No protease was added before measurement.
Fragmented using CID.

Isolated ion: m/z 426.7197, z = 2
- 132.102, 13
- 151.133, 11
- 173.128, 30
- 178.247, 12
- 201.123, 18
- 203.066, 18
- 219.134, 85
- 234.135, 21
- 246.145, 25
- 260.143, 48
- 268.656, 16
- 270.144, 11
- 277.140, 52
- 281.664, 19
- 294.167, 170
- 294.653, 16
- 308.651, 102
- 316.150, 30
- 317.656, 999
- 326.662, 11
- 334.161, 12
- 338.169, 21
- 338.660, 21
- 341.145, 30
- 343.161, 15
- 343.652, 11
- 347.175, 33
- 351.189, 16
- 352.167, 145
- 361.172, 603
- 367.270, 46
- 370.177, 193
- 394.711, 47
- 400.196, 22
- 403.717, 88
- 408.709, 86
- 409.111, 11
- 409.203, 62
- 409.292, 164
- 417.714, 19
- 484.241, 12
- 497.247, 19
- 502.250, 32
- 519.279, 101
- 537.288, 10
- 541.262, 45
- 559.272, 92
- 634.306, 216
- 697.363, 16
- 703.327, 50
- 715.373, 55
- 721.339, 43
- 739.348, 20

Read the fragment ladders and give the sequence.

The 2+ precursor ion, m/z 426.7197, has neutral mass 851.425 Da.

Starting from water plus a proton (19.018), the y series reads from the C-terminus:
y1 132.102: +113.084 = L/I
y2 219.134: +87.032 = S
y3 334.161: +115.027 = D
y5 502.250: +168.089 = tentatively A + P, order unknown
y6 559.272: +57.022 = G
y7 715.373: +156.101 = R
Step from the final y ion to the whole peptide (MH+): 137.06 = H

b ladder (N-terminus first), start = proton (1.007):
b2 294.167: +293.160 = tentatively H + R, order unknown
b3 351.189: +57.022 = G
b5 519.279: +168.090 = tentatively A + P, order unknown
b6 634.306: +115.027 = D
b7 721.339: +87.033 = S
From the end of the b ladder to the whole peptide (MH+, less water): 113.08 = L/I

These singly charged ions give only part of the sequence: HRG[168.090]DSL. Each L may be isoleucine.

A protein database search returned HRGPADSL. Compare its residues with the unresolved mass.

168.090 = PA (calculated 168.090)
The peptide's calculated mass is 851.425 Da.

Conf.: confident, 99%
Peak assignments: {"y1": 132.102, "y2": 219.134, "y3": 334.161, "y5": 502.250, "y6": 559.272, "y7": 715.373, "b2": 294.167, "b3": 351.189, "b5": 519.279, "b5 2+": 260.143, "b6": 634.306, "b6 2+": 317.656, "b7": 721.339, "b7 2+": 361.172, "y2-H2O": 201.123, "y3-H2O": 316.150, "y5-H2O": 484.241, "y6-H2O": 541.262, "y7-H2O": 697.363, "b2-NH3": 277.140, "b6-H2O 2+": 308.651, "b7-H2O": 703.327, "b7-H2O 2+": 352.167, "precursor-H2O 2+": 417.714, "int. DS": 203.066, "int. GPAD": 341.145}